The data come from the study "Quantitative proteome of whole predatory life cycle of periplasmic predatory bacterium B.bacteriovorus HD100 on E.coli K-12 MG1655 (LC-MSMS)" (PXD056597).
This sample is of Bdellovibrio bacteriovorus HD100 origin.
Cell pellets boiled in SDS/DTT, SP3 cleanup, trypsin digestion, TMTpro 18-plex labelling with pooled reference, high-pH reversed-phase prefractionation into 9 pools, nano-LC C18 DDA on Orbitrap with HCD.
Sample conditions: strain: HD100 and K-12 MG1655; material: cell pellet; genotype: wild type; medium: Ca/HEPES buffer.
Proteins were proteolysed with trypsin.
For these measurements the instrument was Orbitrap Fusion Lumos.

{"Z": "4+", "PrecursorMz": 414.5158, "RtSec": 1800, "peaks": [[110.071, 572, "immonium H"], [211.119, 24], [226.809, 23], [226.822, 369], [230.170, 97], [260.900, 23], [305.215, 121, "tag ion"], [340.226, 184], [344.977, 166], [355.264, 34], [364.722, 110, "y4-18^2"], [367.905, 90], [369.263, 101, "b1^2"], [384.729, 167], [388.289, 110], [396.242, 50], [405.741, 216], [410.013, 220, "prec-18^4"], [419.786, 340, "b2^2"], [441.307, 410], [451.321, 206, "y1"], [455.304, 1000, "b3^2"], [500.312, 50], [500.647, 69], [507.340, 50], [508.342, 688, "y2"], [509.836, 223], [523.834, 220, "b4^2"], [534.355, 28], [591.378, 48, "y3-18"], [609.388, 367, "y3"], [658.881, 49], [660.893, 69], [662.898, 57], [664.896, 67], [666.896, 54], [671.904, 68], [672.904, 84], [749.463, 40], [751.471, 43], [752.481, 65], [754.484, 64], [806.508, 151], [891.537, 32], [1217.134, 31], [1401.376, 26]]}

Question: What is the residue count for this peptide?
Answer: Peptide length = 7 residues.

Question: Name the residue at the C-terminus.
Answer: Lysine (K).

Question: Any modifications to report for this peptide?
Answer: Yes. Modification entry: a TMTpro tag on the N-terminus, a TMTpro tag on K1 and a TMTpro tag on K7.

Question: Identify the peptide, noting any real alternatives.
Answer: [TMTpro]-K[TMTpro]TAHTGK[TMTpro] (prob. 99%)

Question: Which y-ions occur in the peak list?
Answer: y1, y2 and y3.

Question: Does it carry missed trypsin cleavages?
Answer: It contains 1, located after K1.

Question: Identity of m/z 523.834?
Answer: The peak at m/z 523.834 comes from b4^2, that is, the first 4 residues (KTAH), charge 2+.

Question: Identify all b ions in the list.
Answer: b1, b2, b3 and b4.